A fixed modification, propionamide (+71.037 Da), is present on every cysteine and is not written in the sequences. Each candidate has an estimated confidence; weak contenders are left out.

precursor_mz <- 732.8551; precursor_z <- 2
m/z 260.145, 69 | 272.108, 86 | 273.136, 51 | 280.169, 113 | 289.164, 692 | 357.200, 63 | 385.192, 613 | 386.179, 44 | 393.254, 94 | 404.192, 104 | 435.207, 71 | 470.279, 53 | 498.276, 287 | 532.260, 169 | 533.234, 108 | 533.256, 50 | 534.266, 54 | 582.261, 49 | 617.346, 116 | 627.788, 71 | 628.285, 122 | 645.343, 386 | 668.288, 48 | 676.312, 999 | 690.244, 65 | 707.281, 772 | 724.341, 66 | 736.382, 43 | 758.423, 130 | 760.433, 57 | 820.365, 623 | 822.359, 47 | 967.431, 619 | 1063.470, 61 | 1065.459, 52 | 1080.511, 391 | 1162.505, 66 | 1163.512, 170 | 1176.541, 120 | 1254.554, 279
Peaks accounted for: {"y10²⁺": 676.312, "y5": 707.281, "y2": 289.164, "y6": 820.365, "y7": 967.431, "b3": 385.192, "y8": 1080.511, "b5": 645.343, "b4": 498.276, "y9": 1254.554, "PCIF internal": 532.260, "b6": 758.423, "b9": 1176.541, "a5": 617.346, "y4": 533.234, "y3": 404.192, "PC internal": 272.108, "CIF internal": 435.207, "y9²⁺": 627.788, "prec-NH3²⁺": 724.341, "y5-NH3": 690.244, "a3": 357.200, "a4": 470.279, "y3-H2O": 386.179}
Call: LPCIFICEN(deam)NR
Confidence in the match: high
Calculated mass: 1463.6901 Da
Share of listed intensity explained: 86%
Bond coverage: 9 of 10
Protein: Pyruvate dehydrogenase E1 component subunit alpha, somatic form, mitochondrial (PDHA1, P08559)
Order not fixed by the main ion series: N10-R11

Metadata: The sample was prepared from Homo sapiens. Conditions of this sample: material: cerebral cortex; clinical group: chronic traumatic encephalopathy; extract: sarkosyl-insoluble fraction. The digest was prepared with trypsin. MS/MS acquired on timsTOF Pro.